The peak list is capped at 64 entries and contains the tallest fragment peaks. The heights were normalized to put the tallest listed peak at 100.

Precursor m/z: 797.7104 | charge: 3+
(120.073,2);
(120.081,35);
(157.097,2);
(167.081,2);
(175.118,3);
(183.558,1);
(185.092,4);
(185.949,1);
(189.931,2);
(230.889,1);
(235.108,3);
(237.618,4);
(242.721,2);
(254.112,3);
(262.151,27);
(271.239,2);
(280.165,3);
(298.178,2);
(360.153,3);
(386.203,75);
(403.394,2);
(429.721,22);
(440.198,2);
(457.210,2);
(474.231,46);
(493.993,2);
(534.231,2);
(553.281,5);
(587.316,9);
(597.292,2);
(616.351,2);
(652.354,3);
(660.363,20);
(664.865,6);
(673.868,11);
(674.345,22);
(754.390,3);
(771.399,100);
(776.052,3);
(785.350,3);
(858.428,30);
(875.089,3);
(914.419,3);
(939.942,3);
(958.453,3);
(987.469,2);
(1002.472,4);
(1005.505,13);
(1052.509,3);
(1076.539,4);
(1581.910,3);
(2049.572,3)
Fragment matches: 175.118 [y1 +R], 262.151 [y2 +S], 474.231 [y4 +PD], 237.618 [y4++], 587.316 [y5 +L], 674.345 [y6 +S], 771.399 [y7 +P], 386.203 [y7++], 858.428 [y8 +S], 429.721 [y8++], 1005.505 [y9 +F], 1076.539 [y10 +A], 360.153 [y3-NH3], 457.210 [y4-NH3], 157.097 [int. SP-CO], 167.081 [int. SP-H2O], 185.092 [int. SP], 235.108 [int. FS], 280.165 [int. PSL-H2O], 298.178 [int. PSL], 597.292 [int. PSLPDS], 120.081 [immonium F]
Top candidate: (ac)-C(cam)SGEGPPKTDLMAFSPSLPDSR [0.90]
Calculated monoisotopic mass: 2390.0882 Da | Error: +8.8 ppm | Bonds covered: 9 of 21 | Order not fixed by the main ion series: C1-M12, P19-D20

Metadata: The sample was obtained from Homo sapiens. Fragmentation technique: HCD.